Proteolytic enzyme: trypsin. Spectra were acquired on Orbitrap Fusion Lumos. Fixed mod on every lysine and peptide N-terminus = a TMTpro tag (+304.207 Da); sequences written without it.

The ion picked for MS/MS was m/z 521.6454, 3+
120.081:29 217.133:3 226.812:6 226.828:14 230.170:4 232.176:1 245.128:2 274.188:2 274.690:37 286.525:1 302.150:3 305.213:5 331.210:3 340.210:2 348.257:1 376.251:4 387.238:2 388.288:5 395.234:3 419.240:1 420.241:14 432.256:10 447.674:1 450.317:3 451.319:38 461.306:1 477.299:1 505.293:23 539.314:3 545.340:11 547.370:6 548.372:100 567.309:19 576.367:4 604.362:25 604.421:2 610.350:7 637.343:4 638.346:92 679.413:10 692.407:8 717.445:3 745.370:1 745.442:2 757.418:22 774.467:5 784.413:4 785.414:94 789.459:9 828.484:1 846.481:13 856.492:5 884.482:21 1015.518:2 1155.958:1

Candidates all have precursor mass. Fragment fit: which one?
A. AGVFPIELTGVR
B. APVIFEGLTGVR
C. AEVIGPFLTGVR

Answer: C

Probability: 99%
Marked peaks: 120.081 is Imm-F; 274.188 is y2; 302.150 is int(GPF); 305.213 is tag ion; 331.210 is y3; 348.257 is a1; 376.251 is b1; 395.234 is y7(2+); 432.256 is y4; 477.299 is a2; 505.293 is b2; 545.340 is y5; 576.367 is a3; 604.362 is b3; 692.407 is y6; 717.445 is b4; 774.467 is b5; 789.459 is y7; 846.481 is y8